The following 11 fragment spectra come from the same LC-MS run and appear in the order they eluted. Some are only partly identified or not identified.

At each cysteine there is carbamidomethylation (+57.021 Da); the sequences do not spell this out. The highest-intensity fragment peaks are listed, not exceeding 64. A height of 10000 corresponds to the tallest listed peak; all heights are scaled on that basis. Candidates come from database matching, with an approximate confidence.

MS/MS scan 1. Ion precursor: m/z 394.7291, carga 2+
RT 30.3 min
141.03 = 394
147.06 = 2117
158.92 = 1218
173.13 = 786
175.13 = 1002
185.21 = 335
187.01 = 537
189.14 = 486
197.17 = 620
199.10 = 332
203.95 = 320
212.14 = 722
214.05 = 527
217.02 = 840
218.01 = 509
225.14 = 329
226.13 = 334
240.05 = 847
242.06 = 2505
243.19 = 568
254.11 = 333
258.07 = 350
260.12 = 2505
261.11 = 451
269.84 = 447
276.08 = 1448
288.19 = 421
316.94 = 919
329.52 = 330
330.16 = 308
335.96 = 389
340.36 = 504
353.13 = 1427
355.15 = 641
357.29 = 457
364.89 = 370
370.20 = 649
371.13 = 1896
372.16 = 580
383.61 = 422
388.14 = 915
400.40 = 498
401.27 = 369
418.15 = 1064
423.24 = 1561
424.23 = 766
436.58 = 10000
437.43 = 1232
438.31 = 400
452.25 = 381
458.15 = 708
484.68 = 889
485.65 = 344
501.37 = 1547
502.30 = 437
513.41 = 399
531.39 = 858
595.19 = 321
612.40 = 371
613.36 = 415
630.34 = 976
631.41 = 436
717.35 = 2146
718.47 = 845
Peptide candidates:
  ASELQIK - good, 95%
Precursor error: -0.4 ppm | From protein: Co-chaperone DjlA N-terminal domain-containing protein (HMPREF0389_01556, D6GTW6) | Taxon: Filifactor alocis | Residues whose order the peaks leave open: none
Fragment assignments:
141.03 = 394 [b2-18]
147.06 = 2117 [y1]
158.92 = 1218 [b2]
173.13 = 786 [unknown]
175.13 = 1002 [unknown]
185.21 = 335 [unknown]
187.01 = 537 [unknown]
189.14 = 486 [unknown]
197.17 = 620 [unknown]
199.10 = 332 [unknown]
203.95 = 320 [unknown]
212.14 = 722 [unknown]
214.05 = 527 [unknown]
217.02 = 840 [unknown]
218.01 = 509 [unknown]
225.14 = 329 [unknown]
226.13 = 334 [unknown]
240.05 = 847 [unknown]
242.06 = 2505 [y2-18]
243.19 = 568 [unknown]
254.11 = 333 [unknown]
258.07 = 350 [unknown]
260.12 = 2505 [y2]
261.11 = 451 [unknown]
269.84 = 447 [unknown]
276.08 = 1448 [unknown]
288.19 = 421 [b3]
316.94 = 919 [unknown]
329.52 = 330 [unknown]
330.16 = 308 [unknown]
335.96 = 389 [unknown]
340.36 = 504 [unknown]
353.13 = 1427 [unknown]
355.15 = 641 [unknown]
357.29 = 457 [unknown]
364.89 = 370 [unknown]
370.20 = 649 [y3-18]
371.13 = 1896 [y3-17]
372.16 = 580 [y3-17 iso1]
383.61 = 422 [unknown]
388.14 = 915 [y3]
400.40 = 498 [unknown]
401.27 = 369 [unknown]
418.15 = 1064 [unknown]
423.24 = 1561 [unknown]
424.23 = 766 [unknown]
436.58 = 10000 [unknown]
437.43 = 1232 [unknown]
438.31 = 400 [unknown]
452.25 = 381 [unknown]
458.15 = 708 [unknown]
484.68 = 889 [unknown]
485.65 = 344 [unknown]
501.37 = 1547 [y4]
502.30 = 437 [y4 iso1]
513.41 = 399 [unknown]
531.39 = 858 [unknown]
595.19 = 321 [unknown]
612.40 = 371 [y5-18]
613.36 = 415 [unknown]
630.34 = 976 [y5]
631.41 = 436 [y5 iso1]
717.35 = 2146 [y6]
718.47 = 845 [y6 iso1]

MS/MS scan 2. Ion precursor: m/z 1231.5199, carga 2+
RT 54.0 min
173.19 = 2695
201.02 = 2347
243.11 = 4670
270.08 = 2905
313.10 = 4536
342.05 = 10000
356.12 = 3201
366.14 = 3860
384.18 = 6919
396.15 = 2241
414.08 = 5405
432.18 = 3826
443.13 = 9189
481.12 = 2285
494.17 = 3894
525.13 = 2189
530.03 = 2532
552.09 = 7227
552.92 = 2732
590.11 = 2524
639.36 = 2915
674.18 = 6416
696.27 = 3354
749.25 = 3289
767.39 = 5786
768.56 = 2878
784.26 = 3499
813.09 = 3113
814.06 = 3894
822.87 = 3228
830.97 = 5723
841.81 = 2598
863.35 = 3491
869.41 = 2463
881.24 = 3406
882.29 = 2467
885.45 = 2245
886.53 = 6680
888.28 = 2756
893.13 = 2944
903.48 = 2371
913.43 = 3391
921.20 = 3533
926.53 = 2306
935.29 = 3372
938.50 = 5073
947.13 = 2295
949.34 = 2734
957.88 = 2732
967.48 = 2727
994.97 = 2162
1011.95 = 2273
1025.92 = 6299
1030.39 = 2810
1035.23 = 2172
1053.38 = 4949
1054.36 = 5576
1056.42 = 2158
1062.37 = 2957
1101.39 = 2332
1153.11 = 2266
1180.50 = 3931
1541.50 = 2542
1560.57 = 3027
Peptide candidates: unknown

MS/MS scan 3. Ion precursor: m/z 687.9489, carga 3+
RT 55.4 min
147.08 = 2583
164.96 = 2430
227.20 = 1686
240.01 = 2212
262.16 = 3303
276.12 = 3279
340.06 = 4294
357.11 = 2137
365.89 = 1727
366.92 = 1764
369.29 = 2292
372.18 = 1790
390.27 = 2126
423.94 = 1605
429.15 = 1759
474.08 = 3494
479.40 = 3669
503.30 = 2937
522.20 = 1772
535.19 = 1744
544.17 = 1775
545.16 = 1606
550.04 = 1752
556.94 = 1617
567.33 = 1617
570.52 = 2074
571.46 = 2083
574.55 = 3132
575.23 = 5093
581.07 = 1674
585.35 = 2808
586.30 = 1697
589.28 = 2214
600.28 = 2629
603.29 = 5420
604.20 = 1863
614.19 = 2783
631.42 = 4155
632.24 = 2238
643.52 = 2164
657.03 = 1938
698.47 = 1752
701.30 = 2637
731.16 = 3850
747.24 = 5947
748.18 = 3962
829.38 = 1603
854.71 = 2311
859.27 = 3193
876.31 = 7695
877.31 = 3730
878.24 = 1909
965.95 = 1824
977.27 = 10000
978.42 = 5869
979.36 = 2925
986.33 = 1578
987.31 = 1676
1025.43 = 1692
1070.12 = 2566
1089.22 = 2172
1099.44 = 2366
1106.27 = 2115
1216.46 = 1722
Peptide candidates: no reliable match

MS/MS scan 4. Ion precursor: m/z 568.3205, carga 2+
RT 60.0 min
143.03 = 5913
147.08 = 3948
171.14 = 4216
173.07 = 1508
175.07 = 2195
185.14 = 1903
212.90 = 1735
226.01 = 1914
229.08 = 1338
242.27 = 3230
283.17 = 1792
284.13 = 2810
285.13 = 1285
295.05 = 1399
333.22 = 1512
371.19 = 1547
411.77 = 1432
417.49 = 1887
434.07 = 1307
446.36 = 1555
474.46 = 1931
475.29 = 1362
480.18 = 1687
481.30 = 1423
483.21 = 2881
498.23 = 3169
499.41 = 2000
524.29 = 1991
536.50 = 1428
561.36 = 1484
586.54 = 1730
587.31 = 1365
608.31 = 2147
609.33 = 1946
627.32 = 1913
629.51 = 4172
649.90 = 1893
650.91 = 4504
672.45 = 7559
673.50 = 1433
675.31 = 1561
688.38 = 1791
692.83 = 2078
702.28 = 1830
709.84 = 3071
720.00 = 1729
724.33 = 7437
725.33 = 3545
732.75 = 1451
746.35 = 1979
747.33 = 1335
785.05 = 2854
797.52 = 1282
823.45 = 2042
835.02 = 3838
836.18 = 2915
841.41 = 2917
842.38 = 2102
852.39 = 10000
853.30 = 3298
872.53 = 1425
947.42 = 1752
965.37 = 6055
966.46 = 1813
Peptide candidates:
  AVIQYDISVK - good, 90%
Precursor error: -1.8 ppm | From protein: DUF1934 domain-containing protein (HMPREF0389_00531, D6GSH3) | Taxon: Filifactor alocis | Residues whose order the peaks leave open: A1-V2, S8-V9
Fragment assignments:
143.03 = 5913 [a2]
147.08 = 3948 [y1]
171.14 = 4216 [b2]
173.07 = 1508 [unknown]
175.07 = 2195 [unknown]
185.14 = 1903 [unknown]
212.90 = 1735 [unknown]
226.01 = 1914 [unknown]
229.08 = 1338 [y2-17]
242.27 = 3230 [unknown]
283.17 = 1792 [unknown]
284.13 = 2810 [b3]
285.13 = 1285 [unknown]
295.05 = 1399 [unknown]
333.22 = 1512 [y3]
371.19 = 1547 [unknown]
411.77 = 1432 [unknown]
417.49 = 1887 [unknown]
434.07 = 1307 [unknown]
446.36 = 1555 [y4]
474.46 = 1931 [unknown]
475.29 = 1362 [unknown]
480.18 = 1687 [unknown]
481.30 = 1423 [unknown]
483.21 = 2881 [y8^2]
498.23 = 3169 [unknown]
499.41 = 2000 [unknown]
524.29 = 1991 [unknown]
536.50 = 1428 [unknown]
561.36 = 1484 [y5]
586.54 = 1730 [unknown]
587.31 = 1365 [unknown]
608.31 = 2147 [unknown]
609.33 = 1946 [unknown]
627.32 = 1913 [unknown]
629.51 = 4172 [unknown]
649.90 = 1893 [unknown]
650.91 = 4504 [unknown]
672.45 = 7559 [unknown]
673.50 = 1433 [unknown]
675.31 = 1561 [unknown]
688.38 = 1791 [unknown]
692.83 = 2078 [unknown]
702.28 = 1830 [unknown]
709.84 = 3071 [unknown]
720.00 = 1729 [unknown]
724.33 = 7437 [y6]
725.33 = 3545 [y6 iso1]
732.75 = 1451 [unknown]
746.35 = 1979 [unknown]
747.33 = 1335 [unknown]
785.05 = 2854 [unknown]
797.52 = 1282 [unknown]
823.45 = 2042 [unknown]
835.02 = 3838 [unknown]
836.18 = 2915 [unknown]
841.41 = 2917 [unknown]
842.38 = 2102 [unknown]
852.39 = 10000 [y7]
853.30 = 3298 [y7 iso1]
872.53 = 1425 [unknown]
947.42 = 1752 [unknown]
965.37 = 6055 [y8]
966.46 = 1813 [y8 iso1]

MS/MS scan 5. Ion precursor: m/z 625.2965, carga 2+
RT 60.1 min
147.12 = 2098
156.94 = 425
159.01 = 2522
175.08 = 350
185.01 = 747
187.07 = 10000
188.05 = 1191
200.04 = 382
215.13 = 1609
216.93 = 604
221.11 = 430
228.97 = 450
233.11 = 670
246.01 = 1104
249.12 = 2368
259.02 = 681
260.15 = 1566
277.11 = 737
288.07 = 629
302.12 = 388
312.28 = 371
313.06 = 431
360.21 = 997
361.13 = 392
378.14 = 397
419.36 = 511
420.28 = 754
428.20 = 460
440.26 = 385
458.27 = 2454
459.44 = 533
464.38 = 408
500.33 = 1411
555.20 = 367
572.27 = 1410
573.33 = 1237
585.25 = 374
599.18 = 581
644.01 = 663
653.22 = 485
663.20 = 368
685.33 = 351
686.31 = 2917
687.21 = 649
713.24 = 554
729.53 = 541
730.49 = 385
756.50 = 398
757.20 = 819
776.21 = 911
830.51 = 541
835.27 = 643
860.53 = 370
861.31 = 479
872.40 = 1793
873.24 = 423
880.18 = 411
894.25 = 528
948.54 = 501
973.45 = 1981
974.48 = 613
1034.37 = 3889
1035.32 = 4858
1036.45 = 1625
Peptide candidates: not identified

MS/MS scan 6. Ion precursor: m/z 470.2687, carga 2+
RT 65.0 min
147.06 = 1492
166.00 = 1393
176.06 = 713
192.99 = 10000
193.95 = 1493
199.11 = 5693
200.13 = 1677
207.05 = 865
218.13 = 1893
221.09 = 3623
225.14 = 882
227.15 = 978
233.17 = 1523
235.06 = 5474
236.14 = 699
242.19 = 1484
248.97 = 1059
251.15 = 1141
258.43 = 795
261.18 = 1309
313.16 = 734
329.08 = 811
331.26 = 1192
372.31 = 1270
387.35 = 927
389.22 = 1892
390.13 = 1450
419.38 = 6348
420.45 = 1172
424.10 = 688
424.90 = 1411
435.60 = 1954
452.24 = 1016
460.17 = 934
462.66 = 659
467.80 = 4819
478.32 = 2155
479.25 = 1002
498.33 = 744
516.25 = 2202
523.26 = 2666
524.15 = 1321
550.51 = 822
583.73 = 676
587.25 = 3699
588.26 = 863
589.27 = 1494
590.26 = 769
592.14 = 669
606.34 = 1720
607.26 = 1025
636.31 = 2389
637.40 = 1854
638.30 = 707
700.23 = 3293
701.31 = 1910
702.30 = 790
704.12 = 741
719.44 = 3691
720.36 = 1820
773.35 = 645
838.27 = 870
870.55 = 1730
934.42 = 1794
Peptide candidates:
  GYLQFIAK - good, 95%
Precursor error: +0.3 ppm | From protein: Transglycosylase SLT domain protein (HMPREF0389_01513, D6GTS4) | Taxon: Filifactor alocis | Residues whose order the peaks leave open: G1-Y2
Fragment assignments:
147.06 = 1492 [y1]
166.00 = 1393 [unknown]
176.06 = 713 [unknown]
192.99 = 10000 [a2]
193.95 = 1493 [unknown]
199.11 = 5693 [unknown]
200.13 = 1677 [unknown]
207.05 = 865 [unknown]
218.13 = 1893 [y2]
221.09 = 3623 [b2]
225.14 = 882 [unknown]
227.15 = 978 [unknown]
233.17 = 1523 [unknown]
235.06 = 5474 [unknown]
236.14 = 699 [unknown]
242.19 = 1484 [unknown]
248.97 = 1059 [unknown]
251.15 = 1141 [unknown]
258.43 = 795 [unknown]
261.18 = 1309 [unknown]
313.16 = 734 [y3-18]
329.08 = 811 [unknown]
331.26 = 1192 [y3]
372.31 = 1270 [unknown]
387.35 = 927 [unknown]
389.22 = 1892 [unknown]
390.13 = 1450 [unknown]
419.38 = 6348 [unknown]
420.45 = 1172 [unknown]
424.10 = 688 [unknown]
424.90 = 1411 [unknown]
435.60 = 1954 [unknown]
452.24 = 1016 [unknown]
460.17 = 934 [unknown]
462.66 = 659 [unknown]
467.80 = 4819 [unknown]
478.32 = 2155 [y4]
479.25 = 1002 [unknown]
498.33 = 744 [unknown]
516.25 = 2202 [unknown]
523.26 = 2666 [unknown]
524.15 = 1321 [unknown]
550.51 = 822 [unknown]
583.73 = 676 [unknown]
587.25 = 3699 [unknown]
588.26 = 863 [unknown]
589.27 = 1494 [unknown]
590.26 = 769 [unknown]
592.14 = 669 [b5-17]
606.34 = 1720 [y5]
607.26 = 1025 [unknown]
636.31 = 2389 [unknown]
637.40 = 1854 [unknown]
638.30 = 707 [unknown]
700.23 = 3293 [unknown]
701.31 = 1910 [unknown]
702.30 = 790 [unknown]
704.12 = 741 [unknown]
719.44 = 3691 [y6]
720.36 = 1820 [y6 iso1]
773.35 = 645 [unknown]
838.27 = 870 [unknown]
870.55 = 1730 [unknown]
934.42 = 1794 [unknown]

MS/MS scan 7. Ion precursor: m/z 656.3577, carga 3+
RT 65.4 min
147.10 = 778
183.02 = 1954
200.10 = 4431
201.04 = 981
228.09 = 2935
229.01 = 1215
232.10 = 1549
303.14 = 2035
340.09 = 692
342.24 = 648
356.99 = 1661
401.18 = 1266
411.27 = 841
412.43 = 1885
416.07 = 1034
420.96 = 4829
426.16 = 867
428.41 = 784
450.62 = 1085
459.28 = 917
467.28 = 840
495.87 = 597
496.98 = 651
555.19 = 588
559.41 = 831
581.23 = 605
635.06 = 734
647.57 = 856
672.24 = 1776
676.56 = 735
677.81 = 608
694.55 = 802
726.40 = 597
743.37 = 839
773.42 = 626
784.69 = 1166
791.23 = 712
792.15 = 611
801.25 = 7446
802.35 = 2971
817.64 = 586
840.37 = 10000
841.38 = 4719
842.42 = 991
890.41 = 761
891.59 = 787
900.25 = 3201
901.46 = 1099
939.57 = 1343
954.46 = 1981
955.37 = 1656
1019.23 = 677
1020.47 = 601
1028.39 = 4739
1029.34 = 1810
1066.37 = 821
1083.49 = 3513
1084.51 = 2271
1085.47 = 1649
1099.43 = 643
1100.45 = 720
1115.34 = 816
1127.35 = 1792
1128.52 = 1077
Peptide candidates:
  REGESIEVQVPNGVVNIK - firm, 98%
Precursor error: +1.5 ppm | From protein: Transcription elongation factor GreA (greA, D6GRE1) | Taxon: Filifactor alocis | Residues whose order the peaks leave open: R1-I6, N12-I17
Fragment assignments:
147.10 = 778 [y1]
183.02 = 1954 [unknown]
200.10 = 4431 [unknown]
201.04 = 981 [unknown]
228.09 = 2935 [unknown]
229.01 = 1215 [unknown]
232.10 = 1549 [unknown]
303.14 = 2035 [unknown]
340.09 = 692 [unknown]
342.24 = 648 [unknown]
356.99 = 1661 [unknown]
401.18 = 1266 [b7^2]
411.27 = 841 [unknown]
412.43 = 1885 [unknown]
416.07 = 1034 [unknown]
420.96 = 4829 [y8^2]
426.16 = 867 [unknown]
428.41 = 784 [unknown]
450.62 = 1085 [b8^2]
459.28 = 917 [unknown]
467.28 = 840 [unknown]
495.87 = 597 [unknown]
496.98 = 651 [unknown]
555.19 = 588 [unknown]
559.41 = 831 [unknown]
581.23 = 605 [unknown]
635.06 = 734 [unknown]
647.57 = 856 [unknown]
672.24 = 1776 [b6]
676.56 = 735 [unknown]
677.81 = 608 [unknown]
694.55 = 802 [unknown]
726.40 = 597 [y7-17]
743.37 = 839 [y7]
773.42 = 626 [unknown]
784.69 = 1166 [unknown]
791.23 = 712 [unknown]
792.15 = 611 [unknown]
801.25 = 7446 [b7]
802.35 = 2971 [b7 iso1]
817.64 = 586 [unknown]
840.37 = 10000 [y8]
841.38 = 4719 [unknown]
842.42 = 991 [unknown]
890.41 = 761 [unknown]
891.59 = 787 [unknown]
900.25 = 3201 [b8]
901.46 = 1099 [unknown]
939.57 = 1343 [y9]
954.46 = 1981 [unknown]
955.37 = 1656 [unknown]
1019.23 = 677 [unknown]
1020.47 = 601 [unknown]
1028.39 = 4739 [b9]
1029.34 = 1810 [b9 iso1]
1066.37 = 821 [unknown]
1083.49 = 3513 [unknown]
1084.51 = 2271 [unknown]
1085.47 = 1649 [unknown]
1099.43 = 643 [unknown]
1100.45 = 720 [unknown]
1115.34 = 816 [unknown]
1127.35 = 1792 [b10]
1128.52 = 1077 [b10 iso1]

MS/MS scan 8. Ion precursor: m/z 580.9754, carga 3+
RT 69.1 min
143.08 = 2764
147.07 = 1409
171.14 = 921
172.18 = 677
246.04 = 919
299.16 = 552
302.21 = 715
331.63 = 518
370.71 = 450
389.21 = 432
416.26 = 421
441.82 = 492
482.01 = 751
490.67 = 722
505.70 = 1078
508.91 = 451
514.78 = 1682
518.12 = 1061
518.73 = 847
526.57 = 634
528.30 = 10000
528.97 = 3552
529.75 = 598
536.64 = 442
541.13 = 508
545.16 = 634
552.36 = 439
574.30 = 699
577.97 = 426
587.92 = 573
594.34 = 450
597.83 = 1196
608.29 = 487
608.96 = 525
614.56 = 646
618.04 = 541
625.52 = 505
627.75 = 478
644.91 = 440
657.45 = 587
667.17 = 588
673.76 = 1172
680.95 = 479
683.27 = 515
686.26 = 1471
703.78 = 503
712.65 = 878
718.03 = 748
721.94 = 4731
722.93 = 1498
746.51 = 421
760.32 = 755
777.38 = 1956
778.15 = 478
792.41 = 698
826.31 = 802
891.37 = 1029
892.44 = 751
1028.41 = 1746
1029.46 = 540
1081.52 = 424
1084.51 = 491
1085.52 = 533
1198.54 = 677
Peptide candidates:
  GIQPGFIHMADSAGIVK - firm, 99%
Precursor error: +0.9 ppm | From protein: Alanine racemase (alr, D6GTD8) | Taxon: Filifactor alocis | Residues whose order the peaks leave open: G1-I2, F6-I7, A10-D11, G14-I15
Fragment assignments:
143.08 = 2764 [a2]
147.07 = 1409 [y1]
171.14 = 921 [b2]
172.18 = 677 [unknown]
246.04 = 919 [y2]
299.16 = 552 [b3]
302.21 = 715 [unknown]
331.63 = 518 [unknown]
370.71 = 450 [unknown]
389.21 = 432 [unknown]
416.26 = 421 [y4]
441.82 = 492 [unknown]
482.01 = 751 [unknown]
490.67 = 722 [unknown]
505.70 = 1078 [y10-18^2]
508.91 = 451 [unknown]
514.78 = 1682 [y10^2]
518.12 = 1061 [unknown]
518.73 = 847 [unknown]
526.57 = 634 [unknown]
528.30 = 10000 [unknown]
528.97 = 3552 [unknown]
529.75 = 598 [unknown]
536.64 = 442 [unknown]
541.13 = 508 [unknown]
545.16 = 634 [unknown]
552.36 = 439 [unknown]
574.30 = 699 [y6]
577.97 = 426 [unknown]
587.92 = 573 [unknown]
594.34 = 450 [unknown]
597.83 = 1196 [unknown]
608.29 = 487 [unknown]
608.96 = 525 [unknown]
614.56 = 646 [unknown]
618.04 = 541 [unknown]
625.52 = 505 [unknown]
627.75 = 478 [b12^2]
644.91 = 440 [y12^2]
657.45 = 587 [unknown]
667.17 = 588 [unknown]
673.76 = 1172 [y13^2]
680.95 = 479 [unknown]
683.27 = 515 [unknown]
686.26 = 1471 [unknown]
703.78 = 503 [unknown]
712.65 = 878 [unknown]
718.03 = 748 [unknown]
721.94 = 4731 [y14^2]
722.93 = 1498 [unknown]
746.51 = 421 [unknown]
760.32 = 755 [y8]
777.38 = 1956 [y15-17^2 or y15-18^2]
778.15 = 478 [unknown]
792.41 = 698 [unknown]
826.31 = 802 [unknown]
891.37 = 1029 [y9]
892.44 = 751 [y9 iso1]
1028.41 = 1746 [y10]
1029.46 = 540 [y10 iso1]
1081.52 = 424 [unknown]
1084.51 = 491 [unknown]
1085.52 = 533 [unknown]
1198.54 = 677 [unknown]

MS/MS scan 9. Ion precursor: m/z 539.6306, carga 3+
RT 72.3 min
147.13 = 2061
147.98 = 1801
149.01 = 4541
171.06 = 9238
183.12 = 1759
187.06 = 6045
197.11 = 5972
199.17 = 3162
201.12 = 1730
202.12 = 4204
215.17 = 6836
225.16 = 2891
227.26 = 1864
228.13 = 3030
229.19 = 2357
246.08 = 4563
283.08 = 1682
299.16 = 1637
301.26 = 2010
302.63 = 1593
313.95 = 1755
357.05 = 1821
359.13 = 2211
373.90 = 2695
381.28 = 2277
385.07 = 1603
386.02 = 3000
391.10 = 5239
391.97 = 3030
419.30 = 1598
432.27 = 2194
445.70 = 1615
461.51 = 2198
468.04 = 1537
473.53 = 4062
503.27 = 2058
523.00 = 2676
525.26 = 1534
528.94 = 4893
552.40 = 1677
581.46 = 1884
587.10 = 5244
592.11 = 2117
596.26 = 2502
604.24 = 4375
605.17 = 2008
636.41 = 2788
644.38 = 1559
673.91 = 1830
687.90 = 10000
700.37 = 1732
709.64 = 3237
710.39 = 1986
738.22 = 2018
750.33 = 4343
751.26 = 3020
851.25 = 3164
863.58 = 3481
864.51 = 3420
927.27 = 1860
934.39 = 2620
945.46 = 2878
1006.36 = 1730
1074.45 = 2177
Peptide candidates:
  ELSNVEDLITKEVK - firm, 99%
Precursor error: +1.9 ppm | From protein: Sugar-binding domain protein (HMPREF0389_00295, D6GRT9) | Taxon: Filifactor alocis | Residues whose order the peaks leave open: E1-L2, D7-I9, K11-E12
Fragment assignments:
147.13 = 2061 [y1]
147.98 = 1801 [unknown]
149.01 = 4541 [unknown]
171.06 = 9238 [unknown]
183.12 = 1759 [unknown]
187.06 = 6045 [unknown]
197.11 = 5972 [unknown]
199.17 = 3162 [unknown]
201.12 = 1730 [unknown]
202.12 = 4204 [unknown]
215.17 = 6836 [a2]
225.16 = 2891 [unknown]
227.26 = 1864 [unknown]
228.13 = 3030 [y2-18]
229.19 = 2357 [unknown]
246.08 = 4563 [y2]
283.08 = 1682 [unknown]
299.16 = 1637 [unknown]
301.26 = 2010 [unknown]
302.63 = 1593 [y5^2]
313.95 = 1755 [unknown]
357.05 = 1821 [y3-18]
359.13 = 2211 [y9^3 or y6^2]
373.90 = 2695 [unknown]
381.28 = 2277 [unknown]
385.07 = 1603 [b7-18^2]
386.02 = 3000 [unknown]
391.10 = 5239 [unknown]
391.97 = 3030 [unknown]
419.30 = 1598 [unknown]
432.27 = 2194 [unknown]
445.70 = 1615 [unknown]
461.51 = 2198 [unknown]
468.04 = 1537 [unknown]
473.53 = 4062 [y8^2]
503.27 = 2058 [y4]
523.00 = 2676 [unknown]
525.26 = 1534 [b5-18]
528.94 = 4893 [unknown]
552.40 = 1677 [unknown]
581.46 = 1884 [unknown]
587.10 = 5244 [y10^2]
592.11 = 2117 [unknown]
596.26 = 2502 [unknown]
604.24 = 4375 [y5]
605.17 = 2008 [y5 iso1]
636.41 = 2788 [unknown]
644.38 = 1559 [y11^2]
673.91 = 1830 [unknown]
687.90 = 10000 [y12^2]
700.37 = 1732 [y6-17]
709.64 = 3237 [unknown]
710.39 = 1986 [unknown]
738.22 = 2018 [unknown]
750.33 = 4343 [unknown]
751.26 = 3020 [unknown]
851.25 = 3164 [unknown]
863.58 = 3481 [unknown]
864.51 = 3420 [unknown]
927.27 = 1860 [unknown]
934.39 = 2620 [unknown]
945.46 = 2878 [y8]
1006.36 = 1730 [unknown]
1074.45 = 2177 [y9]

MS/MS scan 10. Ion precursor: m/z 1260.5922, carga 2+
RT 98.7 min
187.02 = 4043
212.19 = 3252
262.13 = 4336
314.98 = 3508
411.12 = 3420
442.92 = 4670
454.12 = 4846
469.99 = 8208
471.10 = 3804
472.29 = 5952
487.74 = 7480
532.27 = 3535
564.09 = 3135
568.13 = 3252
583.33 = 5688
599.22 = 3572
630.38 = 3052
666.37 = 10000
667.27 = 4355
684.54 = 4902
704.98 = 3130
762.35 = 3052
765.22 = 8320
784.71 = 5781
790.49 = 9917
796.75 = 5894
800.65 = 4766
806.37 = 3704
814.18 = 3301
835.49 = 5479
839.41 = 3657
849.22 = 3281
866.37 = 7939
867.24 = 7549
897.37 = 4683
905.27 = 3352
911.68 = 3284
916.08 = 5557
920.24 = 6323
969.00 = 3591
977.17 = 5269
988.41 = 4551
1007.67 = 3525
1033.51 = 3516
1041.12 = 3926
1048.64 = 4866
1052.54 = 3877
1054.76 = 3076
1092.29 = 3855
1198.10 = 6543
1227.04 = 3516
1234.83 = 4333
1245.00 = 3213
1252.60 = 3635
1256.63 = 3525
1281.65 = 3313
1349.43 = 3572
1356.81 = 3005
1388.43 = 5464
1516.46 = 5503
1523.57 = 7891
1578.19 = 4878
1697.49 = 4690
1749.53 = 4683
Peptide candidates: no peptide assigned

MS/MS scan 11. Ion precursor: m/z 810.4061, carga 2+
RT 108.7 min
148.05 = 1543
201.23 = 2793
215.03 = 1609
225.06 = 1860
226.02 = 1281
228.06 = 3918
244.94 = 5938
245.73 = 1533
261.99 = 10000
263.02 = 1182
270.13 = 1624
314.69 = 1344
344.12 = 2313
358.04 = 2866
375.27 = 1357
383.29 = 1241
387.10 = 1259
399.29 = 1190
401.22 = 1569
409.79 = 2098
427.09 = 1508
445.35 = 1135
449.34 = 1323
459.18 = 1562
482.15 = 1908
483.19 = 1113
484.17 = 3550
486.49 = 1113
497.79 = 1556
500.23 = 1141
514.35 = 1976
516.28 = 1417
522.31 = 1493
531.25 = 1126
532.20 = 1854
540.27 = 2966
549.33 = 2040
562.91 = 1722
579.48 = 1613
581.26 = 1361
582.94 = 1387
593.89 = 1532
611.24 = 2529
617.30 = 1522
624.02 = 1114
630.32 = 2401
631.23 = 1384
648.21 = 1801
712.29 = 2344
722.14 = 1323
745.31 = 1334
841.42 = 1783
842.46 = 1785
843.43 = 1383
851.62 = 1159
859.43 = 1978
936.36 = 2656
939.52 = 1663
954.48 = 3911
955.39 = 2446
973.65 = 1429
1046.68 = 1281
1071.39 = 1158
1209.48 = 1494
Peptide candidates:
  ELDSLAETIVSSLNE - firm, 99%
Precursor error: +2.4 ppm | From protein: Metallo-beta-lactamase domain protein (HMPREF0389_01463, D6GTM5) | Taxon: Filifactor alocis | Residues whose order the peaks leave open: E1-D3, S4-T8, S11-L13
Fragment assignments:
148.05 = 1543 [y1]
201.23 = 2793 [unknown]
215.03 = 1609 [a2]
225.06 = 1860 [b2-18]
226.02 = 1281 [unknown]
228.06 = 3918 [unknown]
244.94 = 5938 [y2-17]
245.73 = 1533 [unknown]
261.99 = 10000 [y2]
263.02 = 1182 [unknown]
270.13 = 1624 [unknown]
314.69 = 1344 [unknown]
344.12 = 2313 [unknown]
358.04 = 2866 [b3]
375.27 = 1357 [unknown]
383.29 = 1241 [unknown]
387.10 = 1259 [unknown]
399.29 = 1190 [unknown]
401.22 = 1569 [unknown]
409.79 = 2098 [unknown]
427.09 = 1508 [b4-18]
445.35 = 1135 [unknown]
449.34 = 1323 [unknown]
459.18 = 1562 [unknown]
482.15 = 1908 [unknown]
483.19 = 1113 [unknown]
484.17 = 3550 [unknown]
486.49 = 1113 [unknown]
497.79 = 1556 [unknown]
500.23 = 1141 [unknown]
514.35 = 1976 [unknown]
516.28 = 1417 [unknown]
522.31 = 1493 [unknown]
531.25 = 1126 [unknown]
532.20 = 1854 [unknown]
540.27 = 2966 [b5-18]
549.33 = 2040 [unknown]
562.91 = 1722 [unknown]
579.48 = 1613 [unknown]
581.26 = 1361 [unknown]
582.94 = 1387 [unknown]
593.89 = 1532 [unknown]
611.24 = 2529 [b6-18]
617.30 = 1522 [unknown]
624.02 = 1114 [unknown]
630.32 = 2401 [unknown]
631.23 = 1384 [unknown]
648.21 = 1801 [y6]
712.29 = 2344 [unknown]
722.14 = 1323 [unknown]
745.31 = 1334 [unknown]
841.42 = 1783 [unknown]
842.46 = 1785 [unknown]
843.43 = 1383 [unknown]
851.62 = 1159 [unknown]
859.43 = 1978 [b8]
936.36 = 2656 [unknown]
939.52 = 1663 [unknown]
954.48 = 3911 [b9-18]
955.39 = 2446 [b9-18 iso1]
973.65 = 1429 [unknown]
1046.68 = 1281 [unknown]
1071.39 = 1158 [b10]
1209.48 = 1494 [unknown]

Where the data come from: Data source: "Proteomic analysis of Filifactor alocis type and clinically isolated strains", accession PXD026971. The sample under study is from Filifactor alocis. The study compares the whole proteomes of a Filifactor alocis reference strain and nine clinical oral isolates by label-free quantification, in triplicate cultures per strain. Strains carrying the RTX toxin gene ftxA are compared with strains lacking it. Sample details: material: cells; medium: fastidious anaerobe agar; time: 3 days; extract: tryptic digest (PreOmics iST). Digestion was done with trypsin. Fragmentation by HCD; spectra measured on Orbitrap Fusion. Fragment m/z values are accurate only to about 0.5.